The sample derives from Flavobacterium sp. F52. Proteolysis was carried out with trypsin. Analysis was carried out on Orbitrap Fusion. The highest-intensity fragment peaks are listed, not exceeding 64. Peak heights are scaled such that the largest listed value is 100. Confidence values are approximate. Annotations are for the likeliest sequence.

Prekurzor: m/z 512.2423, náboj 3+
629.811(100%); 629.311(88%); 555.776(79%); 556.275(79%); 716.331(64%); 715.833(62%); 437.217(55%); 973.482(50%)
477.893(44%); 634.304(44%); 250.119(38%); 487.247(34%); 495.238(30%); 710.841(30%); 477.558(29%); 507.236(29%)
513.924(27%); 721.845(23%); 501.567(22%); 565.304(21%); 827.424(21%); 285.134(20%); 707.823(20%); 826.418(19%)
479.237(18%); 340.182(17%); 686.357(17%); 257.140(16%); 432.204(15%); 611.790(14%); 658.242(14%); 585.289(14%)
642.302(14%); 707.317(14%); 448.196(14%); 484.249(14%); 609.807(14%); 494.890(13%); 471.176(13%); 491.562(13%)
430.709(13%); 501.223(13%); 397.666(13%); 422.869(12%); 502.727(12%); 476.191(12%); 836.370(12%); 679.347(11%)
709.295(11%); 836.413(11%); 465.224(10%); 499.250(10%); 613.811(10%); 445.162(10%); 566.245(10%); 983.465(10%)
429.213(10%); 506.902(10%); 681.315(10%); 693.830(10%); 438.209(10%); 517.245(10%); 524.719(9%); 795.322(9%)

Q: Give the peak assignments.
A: 437.217 = y3 +FDR; 565.304 = y4 +K; 679.347 = y5 +N; 340.182 = y5(2+); 826.418 = y6 +F; 973.482 = y7 +F; 487.247 = y7(2+); 555.776 = y8(2+) +H; 629.311 = y9(2+) +F; 710.841 = y10(2+) +Y; 250.119 = a2; 432.204 = internal-FHF; 448.196 = internal-YFH; 556.275 = y8(2+) isotope; 629.811 = y9(2+) isotope

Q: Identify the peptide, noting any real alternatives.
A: NYFHFFNKFDR
P(correct): 99%

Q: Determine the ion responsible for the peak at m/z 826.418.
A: m/z 826.418, ion y6, the last 6 residues (FNKFDR), charge 1+.

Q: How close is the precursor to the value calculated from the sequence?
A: The calculated value is m/z 512.2457, and the resulting error is -6.7 ppm.

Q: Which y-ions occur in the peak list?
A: y3, y4, y5, y6, y7, y8, y9 and y10.

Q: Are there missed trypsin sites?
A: missed=1; after K8.